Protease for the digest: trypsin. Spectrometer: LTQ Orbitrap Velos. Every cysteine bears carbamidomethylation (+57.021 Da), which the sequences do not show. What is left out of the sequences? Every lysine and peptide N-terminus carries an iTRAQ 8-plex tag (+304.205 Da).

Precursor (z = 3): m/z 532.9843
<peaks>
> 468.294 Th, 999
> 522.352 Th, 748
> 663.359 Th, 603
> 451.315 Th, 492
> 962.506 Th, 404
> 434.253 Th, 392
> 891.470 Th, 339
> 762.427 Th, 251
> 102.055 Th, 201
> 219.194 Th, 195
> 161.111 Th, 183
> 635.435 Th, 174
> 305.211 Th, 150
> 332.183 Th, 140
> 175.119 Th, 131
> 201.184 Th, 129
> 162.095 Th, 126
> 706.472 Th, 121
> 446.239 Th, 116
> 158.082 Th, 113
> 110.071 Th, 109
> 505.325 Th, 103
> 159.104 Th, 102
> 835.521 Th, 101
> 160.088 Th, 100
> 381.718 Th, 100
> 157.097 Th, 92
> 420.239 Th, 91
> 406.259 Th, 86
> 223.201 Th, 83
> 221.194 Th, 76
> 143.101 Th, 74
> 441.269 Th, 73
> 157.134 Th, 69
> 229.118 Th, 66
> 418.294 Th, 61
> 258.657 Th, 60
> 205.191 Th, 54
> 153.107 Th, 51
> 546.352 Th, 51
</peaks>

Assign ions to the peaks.
451.315 is y1, 522.352 is y2, 635.435 is y3, 706.472 is y4, 835.521 is y5, 406.259 is b1, 663.359 is b3, 762.427 is b4, 891.470 is b5, 962.506 is b6, 505.325 is y2-NH3, 229.118 is EV internal, 102.055 is imm E, 305.211 is intact tag

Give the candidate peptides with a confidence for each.
TQEVEAIAK
Est. probability: 99%
Competing matches: none in contention

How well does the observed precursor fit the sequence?
The error is -2.1 ppm, given a calculated m/z of 532.9854.

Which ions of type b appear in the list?
b1, b3, b4, b5 and b6.